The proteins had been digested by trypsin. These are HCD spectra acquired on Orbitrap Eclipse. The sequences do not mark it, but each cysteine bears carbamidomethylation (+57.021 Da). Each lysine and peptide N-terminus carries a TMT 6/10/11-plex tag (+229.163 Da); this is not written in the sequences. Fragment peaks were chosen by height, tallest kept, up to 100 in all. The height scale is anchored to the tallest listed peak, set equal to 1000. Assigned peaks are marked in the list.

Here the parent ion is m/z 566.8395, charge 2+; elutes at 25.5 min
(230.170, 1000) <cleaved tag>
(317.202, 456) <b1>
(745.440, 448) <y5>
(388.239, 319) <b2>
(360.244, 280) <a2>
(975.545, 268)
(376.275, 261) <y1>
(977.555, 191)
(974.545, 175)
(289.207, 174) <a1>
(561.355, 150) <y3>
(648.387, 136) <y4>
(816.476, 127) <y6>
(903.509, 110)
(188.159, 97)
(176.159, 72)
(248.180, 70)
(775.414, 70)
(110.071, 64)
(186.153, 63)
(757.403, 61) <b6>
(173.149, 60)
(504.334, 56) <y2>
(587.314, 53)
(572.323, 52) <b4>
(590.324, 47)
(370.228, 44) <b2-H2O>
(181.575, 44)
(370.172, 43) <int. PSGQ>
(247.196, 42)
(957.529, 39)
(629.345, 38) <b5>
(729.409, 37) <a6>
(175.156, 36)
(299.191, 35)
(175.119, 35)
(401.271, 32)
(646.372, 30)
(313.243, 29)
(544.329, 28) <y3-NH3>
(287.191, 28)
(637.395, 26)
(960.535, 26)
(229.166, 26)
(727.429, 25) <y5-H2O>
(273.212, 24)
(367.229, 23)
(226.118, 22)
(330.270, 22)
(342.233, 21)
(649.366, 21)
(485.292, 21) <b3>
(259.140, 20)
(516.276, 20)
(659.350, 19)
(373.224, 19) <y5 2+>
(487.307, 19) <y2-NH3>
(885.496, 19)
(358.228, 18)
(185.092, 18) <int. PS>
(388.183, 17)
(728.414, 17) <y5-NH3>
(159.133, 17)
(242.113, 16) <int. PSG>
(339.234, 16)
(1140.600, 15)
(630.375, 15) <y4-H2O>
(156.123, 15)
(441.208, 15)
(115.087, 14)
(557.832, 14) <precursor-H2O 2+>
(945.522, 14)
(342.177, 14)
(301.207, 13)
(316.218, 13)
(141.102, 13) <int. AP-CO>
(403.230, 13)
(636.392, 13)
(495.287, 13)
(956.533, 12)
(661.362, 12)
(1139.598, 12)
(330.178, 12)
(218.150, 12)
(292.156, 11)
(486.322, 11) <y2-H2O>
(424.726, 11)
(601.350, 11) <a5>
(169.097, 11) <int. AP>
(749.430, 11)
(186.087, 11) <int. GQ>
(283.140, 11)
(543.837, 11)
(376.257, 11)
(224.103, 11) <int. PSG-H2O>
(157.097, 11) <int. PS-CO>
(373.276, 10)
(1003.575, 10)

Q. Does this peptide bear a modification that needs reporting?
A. None.

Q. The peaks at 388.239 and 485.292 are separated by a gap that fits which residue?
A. The spacing of 97.053 matches proline (P), whose residue mass is 97.053.

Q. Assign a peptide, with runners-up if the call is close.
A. SAPSGQK
Certainty: almost certain, 99%